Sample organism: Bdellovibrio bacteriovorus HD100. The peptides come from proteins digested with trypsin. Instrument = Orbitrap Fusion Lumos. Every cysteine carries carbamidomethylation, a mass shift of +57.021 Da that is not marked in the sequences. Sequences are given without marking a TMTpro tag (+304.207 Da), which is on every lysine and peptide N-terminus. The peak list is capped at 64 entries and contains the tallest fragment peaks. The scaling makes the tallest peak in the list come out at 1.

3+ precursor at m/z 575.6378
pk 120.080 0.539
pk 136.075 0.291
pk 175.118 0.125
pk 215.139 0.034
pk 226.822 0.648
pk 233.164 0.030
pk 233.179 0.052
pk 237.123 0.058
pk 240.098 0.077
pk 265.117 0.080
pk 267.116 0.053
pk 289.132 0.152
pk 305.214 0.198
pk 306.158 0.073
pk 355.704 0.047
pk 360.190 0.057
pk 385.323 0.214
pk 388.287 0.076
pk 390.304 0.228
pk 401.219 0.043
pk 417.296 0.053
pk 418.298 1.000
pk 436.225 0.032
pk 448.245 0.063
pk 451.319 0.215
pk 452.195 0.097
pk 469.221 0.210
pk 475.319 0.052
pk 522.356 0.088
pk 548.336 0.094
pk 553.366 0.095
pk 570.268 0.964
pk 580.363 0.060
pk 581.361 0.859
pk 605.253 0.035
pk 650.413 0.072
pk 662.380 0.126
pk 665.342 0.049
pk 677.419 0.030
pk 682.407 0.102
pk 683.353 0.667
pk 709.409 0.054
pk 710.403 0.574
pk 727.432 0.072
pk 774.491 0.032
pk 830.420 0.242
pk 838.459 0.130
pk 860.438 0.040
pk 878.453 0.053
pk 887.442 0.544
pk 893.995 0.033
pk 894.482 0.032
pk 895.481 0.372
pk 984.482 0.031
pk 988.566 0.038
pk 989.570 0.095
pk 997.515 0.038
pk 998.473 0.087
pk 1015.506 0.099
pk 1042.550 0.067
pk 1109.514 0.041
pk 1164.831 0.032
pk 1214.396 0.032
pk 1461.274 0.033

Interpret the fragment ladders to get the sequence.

The precursor at m/z 575.6378 with charge 3+ has a neutral mass of 1723.892 Da.

The y ions, taken from the C-terminus, build up from water plus a proton (19.018):
y1 175.118: +156.100 = R
y2 306.158: +131.040 = M
y3 469.221: +163.063 = Y
y4 570.268: +101.047 = T
y5 683.353: +113.085 = L/I
y6 830.420: +147.067 = F
y7 887.442: +57.022 = G
y8 1015.506: +128.064 = Q
Between the last y ion and the whole peptide (MH+): 709.39 = an unresolved gap

Here is the b series, read from the N-terminus and starting from a proton (1.007):
b1 418.298: +417.291 = L/I with the terminal +304.21
b2 581.361: +163.063 = Y
b3 710.403: +129.042 = E
b4 838.459: +128.056 = Q
b5 895.481: +57.022 = G
b6 1042.550: +147.069 = F

The peptide LYEQGFITYMR is the match, with a theoretical mass of 1723.893 Da. The steps do not tell L from I, so the letters chosen there are not shown by the ladders.

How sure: 0.99
Peak identities: 418.298 (b1); 570.268 (y4); 581.361 (b2); 683.353 (y5); 710.403 (b3); 887.442 (y7); 120.080 (imm. F); 895.481 (b5); 136.075 (imm. Y); 830.420 (y6); 390.304 (a1); 469.221 (y3); 305.214 (whole tag); 289.132 (y2-NH3); 838.459 (b4); 175.118 (y1); 682.407 (a3); 1015.506 (y8); 452.195 (y3-NH3); 553.366 (a2); 998.473 (y8-NH3); 265.117 (int TY); 306.158 (y2); 1042.550 (b6); 237.123 (int TY-CO); 878.453 (b5-NH3); 665.342 (y5-H2O); 215.139 (int IT)